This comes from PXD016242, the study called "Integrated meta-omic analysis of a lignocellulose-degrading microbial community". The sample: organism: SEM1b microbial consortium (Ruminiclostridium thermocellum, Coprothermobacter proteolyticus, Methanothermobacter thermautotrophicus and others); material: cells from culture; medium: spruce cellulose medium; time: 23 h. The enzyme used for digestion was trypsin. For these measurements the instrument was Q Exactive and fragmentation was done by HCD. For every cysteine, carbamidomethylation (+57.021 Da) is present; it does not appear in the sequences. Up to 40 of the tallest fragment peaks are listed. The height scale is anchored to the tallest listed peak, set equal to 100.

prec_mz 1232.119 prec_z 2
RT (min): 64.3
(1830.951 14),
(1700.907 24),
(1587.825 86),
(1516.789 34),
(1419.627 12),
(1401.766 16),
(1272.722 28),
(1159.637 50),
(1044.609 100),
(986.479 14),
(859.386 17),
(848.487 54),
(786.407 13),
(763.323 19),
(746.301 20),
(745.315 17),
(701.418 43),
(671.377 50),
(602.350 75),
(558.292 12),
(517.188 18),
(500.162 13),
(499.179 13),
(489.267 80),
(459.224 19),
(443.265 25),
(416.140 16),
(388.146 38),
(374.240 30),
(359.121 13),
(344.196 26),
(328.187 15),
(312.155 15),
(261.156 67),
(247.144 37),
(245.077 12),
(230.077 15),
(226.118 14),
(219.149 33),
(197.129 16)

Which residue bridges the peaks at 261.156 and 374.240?
gap=113.084; residue=leucine or isoleucine (L/I); residue mass=113.084

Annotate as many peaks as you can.
y2 +NK = 261.16, y3 +I = 374.24, y4 +D = 489.27, y5 +I = 602.35, y6 +V = 701.42, y7 +F = 848.49, y9 +PV = 1044.61, y10 +D = 1159.64, y11 +I = 1272.72, y12 +E = 1401.77, y13 +D = 1516.79, y14 +A = 1587.83, y15 +I = 1700.91, b2 +VF = 247.14, b7 = 763.32, b13 = 1419.63, b7-H2O = 745.32, b7-NH3 = 746.30, b8-NH3 = 859.39, a2 = 219.15, int PV = 197.13, int ND = 230.08, int DE = 245.08, int DPV = 312.16, int VID = 328.19, int PVF = 344.20, int NDE = 359.12, int TGND = 388.15, int GNDE = 416.14, int PVFV = 443.27, int DPVF = 459.22, int PVFVID = 671.38

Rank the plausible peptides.
1) VFTGNDEIADEIDPVFVIDINK (confident, 99%)

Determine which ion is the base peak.
Assignment for m/z 1044.609: y9, i.e. the last 9 residues (PVFVIDINK), charge 1+.